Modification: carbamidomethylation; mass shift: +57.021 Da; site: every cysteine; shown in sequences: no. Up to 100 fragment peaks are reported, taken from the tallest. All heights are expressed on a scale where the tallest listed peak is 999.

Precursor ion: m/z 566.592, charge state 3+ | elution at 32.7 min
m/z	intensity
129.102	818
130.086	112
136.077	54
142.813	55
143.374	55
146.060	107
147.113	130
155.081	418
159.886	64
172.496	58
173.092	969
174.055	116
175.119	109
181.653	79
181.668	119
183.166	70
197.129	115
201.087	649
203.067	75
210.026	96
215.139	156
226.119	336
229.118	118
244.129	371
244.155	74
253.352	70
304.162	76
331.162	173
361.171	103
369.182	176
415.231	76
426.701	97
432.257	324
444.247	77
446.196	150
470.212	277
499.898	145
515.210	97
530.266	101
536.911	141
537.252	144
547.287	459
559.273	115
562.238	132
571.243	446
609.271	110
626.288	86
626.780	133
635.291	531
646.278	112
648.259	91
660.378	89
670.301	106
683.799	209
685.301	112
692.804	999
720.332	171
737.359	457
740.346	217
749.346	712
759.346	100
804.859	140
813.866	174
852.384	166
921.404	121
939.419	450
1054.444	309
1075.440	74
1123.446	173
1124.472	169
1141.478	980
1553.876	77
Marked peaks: y11++ 692.804; y9+ 1141.478; a2+ 173.092; y1-H2O+ 129.102; y12++ 749.346; b2+ 201.087; y10++ 635.291; y4+ 547.287; y5+ 737.359; y7+ 939.419; y9++ 571.243; int(DK) 244.129; y3+ 432.257; y8+ 1054.444; y7++ 470.212; y12-H2O++ 740.346; y11-H2O++ 683.799; y5++ 369.182; y13++ 813.866; int(DKS) 331.162; y5-NH3+ 720.332; y6+ 852.384; y12+++ 499.898; y13-H2O++ 804.859; y10-NH3++ 626.780; y9-H2O++ 562.238; y1+ 147.113; y7-H2O+ 921.404; int(ID) 229.118; y1-NH3+ 130.086; b7+ 759.346; y6++ 426.701; y10-H2O++ 626.288; int(IDKS) 444.247; y3-NH3+ 415.231; int(SD) 203.067
Top hit: AEIDKSDSDW(kyn)DREK
Conf.: very likely, 90%
Mods: oxidation to kynurenine on W10 | Calculated mass: 1696.7540 Da | Share of listed intensity explained: 73% | Organism: Mycobacterium tuberculosis | Neutral mass: 1696.754 Da | Order not fixed by the main ion series: R12-E13

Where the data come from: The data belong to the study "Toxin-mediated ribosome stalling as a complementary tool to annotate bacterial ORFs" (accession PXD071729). Species of origin: Mycobacterium tuberculosis H37Rv. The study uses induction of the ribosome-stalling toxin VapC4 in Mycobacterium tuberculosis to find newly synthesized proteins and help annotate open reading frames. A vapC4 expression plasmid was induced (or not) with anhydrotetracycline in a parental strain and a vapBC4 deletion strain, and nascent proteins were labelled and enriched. Peptides were generated by digestion with trypsin. Spectra from Orbitrap Eclipse.